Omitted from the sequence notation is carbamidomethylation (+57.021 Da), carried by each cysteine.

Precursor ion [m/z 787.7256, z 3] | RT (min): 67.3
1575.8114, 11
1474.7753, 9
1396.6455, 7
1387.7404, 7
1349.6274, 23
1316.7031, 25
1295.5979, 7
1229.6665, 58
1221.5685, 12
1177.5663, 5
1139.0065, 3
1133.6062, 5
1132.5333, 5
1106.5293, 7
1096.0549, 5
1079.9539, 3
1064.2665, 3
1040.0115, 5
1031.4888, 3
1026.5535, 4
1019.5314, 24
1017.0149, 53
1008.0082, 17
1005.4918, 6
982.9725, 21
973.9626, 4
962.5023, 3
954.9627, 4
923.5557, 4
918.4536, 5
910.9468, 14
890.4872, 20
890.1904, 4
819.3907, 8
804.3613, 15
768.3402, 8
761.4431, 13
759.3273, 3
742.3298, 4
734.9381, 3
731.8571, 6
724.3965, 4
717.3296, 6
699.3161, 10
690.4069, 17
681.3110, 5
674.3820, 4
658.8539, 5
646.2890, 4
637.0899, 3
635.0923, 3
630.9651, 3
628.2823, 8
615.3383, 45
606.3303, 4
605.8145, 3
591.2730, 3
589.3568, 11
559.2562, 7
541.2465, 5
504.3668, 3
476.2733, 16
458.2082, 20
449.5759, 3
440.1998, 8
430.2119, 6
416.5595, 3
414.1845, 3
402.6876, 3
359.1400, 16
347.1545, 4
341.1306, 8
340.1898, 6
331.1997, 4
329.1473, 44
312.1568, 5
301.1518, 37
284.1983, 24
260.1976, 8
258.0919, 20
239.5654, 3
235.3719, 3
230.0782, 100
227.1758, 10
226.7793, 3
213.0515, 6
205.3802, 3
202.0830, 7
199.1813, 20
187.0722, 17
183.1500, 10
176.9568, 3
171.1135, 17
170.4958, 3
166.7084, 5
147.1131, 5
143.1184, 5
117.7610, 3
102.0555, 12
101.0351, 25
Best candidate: [Carbamyl]-GEVPCTVTSASPLEEATLSELK
Confidence: 99%
Not ruled out: n/a
Mods: carbamylation on the N-terminus
Precursor error: +5.6 ppm
Share of listed intensity explained: 61%
Cleavages seen: 16 of 21
Source protein: ATP synthase peripheral stalk subunit OSCP, mitochondrial (ATP5PO, P48047)
Measured neutral mass: 2360.155 Da
Stretches of unproven order: P4-V7, P12-L13, S19-E20
Interpreted peaks:
- 101.0351: b1
- 102.0555: immonium E
- 147.1131: y1
- 202.0830: a2
- 230.0782: b2
- 258.0919: int PC
- 260.1976: y2
- 301.1518: a3
- 329.1473: b3
- 340.1898: int PLE
- 341.1306: int PCT-H2O
- 359.1400: int PCT
- 458.2082: int VPCT
- 476.2733: y4
- 559.2562: int PCTVT
- 589.3568: y5
- 606.3303: y11-H2O 2+
- 615.3383: y11 2+
- 646.2890: int PCTVTS
- 658.8539: y12 2+
- 690.4069: y6
- 761.4431: y7
- 768.3402: b7-H2O
- 890.4872: y8
- 1008.0082: y19-H2O 2+
- 1017.0149: y19 2+
- 1019.5314: y9
- 1229.6665: y11
- 1316.7031: y12
- 1387.7404: y13
- 1474.7753: y14
- 1575.8114: y15

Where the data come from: The sample comes from Homo sapiens. Conditions of this sample: clinical group: histologically normal; time: adult; material: heart; extract: basic reversed-phase peptide fractionation; method: basic reversed-phase fractionation, LTQ Orbitrap Velos; fraction: 15. The peptides come from proteins digested with trypsin. Fragmentation was done with HCD.